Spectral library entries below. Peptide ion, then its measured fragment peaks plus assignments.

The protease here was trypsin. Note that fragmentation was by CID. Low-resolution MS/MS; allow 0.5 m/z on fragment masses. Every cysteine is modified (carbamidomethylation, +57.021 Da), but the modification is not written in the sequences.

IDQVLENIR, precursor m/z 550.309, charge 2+
-----
(175.13,4) y1
(214.12,3)
(229.17,5) b2
(244.13,3)
(288.28,5) y2
(294.27,2)
(295.21,2)
(322.86,5)
(324.24,3)
(339.26,3) b3-18
(343.25,7)
(357.21,25) b3
(358.23,3) b3 M+1
(371.26,2)
(385.33,3) y3-17
(393.33,5)
(402.33,22) y3
(403.33,3) y3 M+1
(409.39,3)
(410.29,10)
(411.32,6)
(418.56,2)
(420.58,3)
(421.32,3)
(425.27,3)
(427.44,36) y7-18^2+
(456.26,26) b4
(457.40,5) b4 M+1
(460.40,2)
(560.13,2)
(569.35,10) b5
(570.38,3) b5 M+1
(575.26,2)
(585.24,2)
(603.12,11)
(603.97,3)
(626.41,3) y5-18
(634.72,3)
(638.60,7)
(639.41,3)
(640.39,2)
(644.40,100) y5
(645.38,21) y5 M+1
(647.51,4)
(669.83,3)
(670.53,5)
(676.06,9)
(680.45,2) b6-18
(694.81,3)
(695.55,9)
(698.40,6) b6
(730.71,5)
(732.52,9)
(743.46,36) y6
(744.46,9) y6 M+1
(805.44,9)
(806.41,3)
(812.45,2) b7
(854.56,3) y7-17
(871.54,12) y7
(872.54,4) y7 M+1
(925.48,3) b8
(986.56,7) y8
(987.55,2) y8 M+1
-----
Assignment confidence: confident

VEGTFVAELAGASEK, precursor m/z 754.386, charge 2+
-----
(363.29,7) y3
(387.23,12) b4
(417.22,5) y4-17
(482.30,5)
(488.24,6)
(491.27,29) y5
(500.07,7)
(506.27,5) a5
(516.19,16) b5-18
(518.23,8)
(534.28,8) b5
(560.41,7)
(562.25,24) y6
(577.30,6)
(587.29,10)
(603.29,7)
(605.31,8) a6
(613.31,24)
(614.38,10)
(615.34,24) b6-18
(626.33,5)
(668.41,6)
(669.49,6)
(670.42,11)
(675.31,24) y7
(802.39,5)
(804.43,41) y8
(805.42,8)
(815.26,6)
(819.44,30)
(820.41,8)
(833.47,5) b8
(856.24,6)
(857.32,7)
(858.43,7)
(859.41,11)
(860.43,10)
(861.45,6)
(867.34,7)
(874.87,5)
(875.52,96) y9
(876.48,100)
(877.47,32)
(904.65,7)
(905.64,10)
(906.63,5)
(918.57,6) a9
(923.65,6)
(928.47,10) b9-18
(946.53,9) b9
(974.52,51) y10
(975.55,11) y10 M+1
(989.47,35)
(990.49,13)
(999.44,6) b10-18
(1017.50,12) b10
(1120.64,19)
(1121.57,34) y11
(1122.55,10) y11 M+1
(1145.57,7) b12
(1279.64,21) y13
(1280.71,6) y13 M+1
(1289.50,5)
(1360.64,5)
-----
Assignment confidence: confident

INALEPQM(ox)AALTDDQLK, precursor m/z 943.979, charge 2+
-----
(299.34,5) b3
(367.34,2)
(410.25,2)
(411.22,2)
(412.35,2)
(428.20,11)
(496.29,2)
(503.34,4) y4
(506.12,2)
(513.21,4) a5
(515.26,1)
(524.28,3) b5-17
(541.29,7) b5
(542.33,2) b5 M+1
(555.30,2)
(618.41,6) y5
(626.23,3)
(641.61,1)
(656.43,2)
(665.57,3)
(674.03,32) y12^2+
(719.41,12) y6
(720.37,3) y6 M+1
(729.52,3) y13-18^2+
(738.61,4)
(739.63,1)
(757.41,2)
(783.36,1)
(794.75,3)
(795.51,2)
(797.62,1)
(798.59,2)
(814.58,2)
(815.55,3) y7-17
(854.66,4)
(855.51,3)
(862.53,2)
(974.57,9) y9
(975.53,2) y9 M+1
(984.38,2)
(1038.55,3) b10-17
(1055.60,6) b10
(1056.52,3) b10 M+1
(1121.58,5) y10
(1122.66,2) y10 M+1
(1152.58,2)
(1168.63,5) b11
(1169.80,4) b11 M+1
(1184.44,1)
(1250.53,2)
(1282.74,8)
(1283.73,2)
(1328.67,3) y12-18
(1329.84,3) y12-18 M+1
(1346.72,100) y12
(1347.71,49) y12 M+1
(1411.82,2)
(1457.73,3) y13-18
(1475.68,17) y13
(1476.74,13) y13 M+1
(1499.76,2) b14
(1588.83,2)
(1740.90,2) b16
(1741.88,2) b16 M+1
-----
Assignment confidence: confident

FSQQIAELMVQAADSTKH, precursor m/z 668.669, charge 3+
-----
(235.20,2) b2
(345.27,3)
(353.32,2)
(363.28,2) b3
(424.35,2)
(472.38,4) y4
(473.33,3)
(474.30,3)
(479.00,4) y9^2+
(491.32,5) b4
(492.34,2) b4 M+1
(505.53,2)
(524.51,2)
(544.58,6)
(576.40,4)
(579.34,6)
(585.02,59)
(586.36,4) b5-18
(587.36,10) y5
(590.94,17) y16^3+
(683.04,3)
(692.11,3)
(701.15,100) y13^2+
(702.10,18)
(703.39,3)
(729.38,6) y7
(730.34,2) y7 M+1
(743.71,10)
(757.71,61) y14^2+
(758.58,10)
(779.72,2)
(804.33,3) b7
(812.88,14) y15-17^2+ or y15-18^2+
(813.51,7)
(814.19,5)
(819.24,4)
(819.93,2)
(821.72,63) y15^2+
(822.55,14)
(840.50,4)
(841.57,2)
(856.92,2)
(857.56,5) y8
(858.63,3) y8 M+1
(861.78,2)
(873.57,2)
(874.55,2)
(876.97,16)
(877.59,11)
(878.23,5)
(885.77,39) y16^2+
(886.61,10)
(911.83,2)
(917.41,3) b8
(919.99,3)
(920.77,8)
(925.42,2)
(929.32,28) y17^2+
(930.15,7)
(934.28,13)
(956.56,4) y9
(1109.61,11)
(1110.57,9)
(1111.65,2)
-----
Assignment confidence: confident